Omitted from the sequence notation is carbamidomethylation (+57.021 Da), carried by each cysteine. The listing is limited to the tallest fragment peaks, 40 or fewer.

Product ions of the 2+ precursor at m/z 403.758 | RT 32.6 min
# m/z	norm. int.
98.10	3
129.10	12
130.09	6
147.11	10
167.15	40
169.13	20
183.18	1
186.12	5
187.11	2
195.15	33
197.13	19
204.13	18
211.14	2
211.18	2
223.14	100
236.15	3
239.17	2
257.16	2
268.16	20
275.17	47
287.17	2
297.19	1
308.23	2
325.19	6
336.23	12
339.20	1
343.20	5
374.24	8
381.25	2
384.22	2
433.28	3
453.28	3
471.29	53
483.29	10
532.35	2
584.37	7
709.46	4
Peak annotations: y1+ = 147.11, y2+ = 275.17, y3+ = 374.24, y4+ = 471.29, y4++ = 236.15, b2+ = 239.17, b3+ = 336.23, b4+ = 433.28, b5+ = 532.35, y1-H2O+ = 129.10, y1-NH3+ = 130.09, y2-H2O+ = 257.16, y4-H2O+ = 453.28, a1+ = 98.10, a2+ = 211.18, a3+ = 308.23, internal-PVQ = 325.19
Peptide call: [Delta:H(2)C(2)]-VLPPVQK [70%]; or other [30%]
Precursor neutral mass: 805.501 Da

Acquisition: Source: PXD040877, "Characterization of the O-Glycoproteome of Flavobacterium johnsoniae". The analysed material came from Flavobacterium johnsoniae UW101. Sample details: strain: UW101; material: soluble fraction; extract: SDS-PAGE gel bands, trypsin digest. Enzyme: trypsin. Tandem mass spectra were obtained on Orbitrap Fusion Lumos.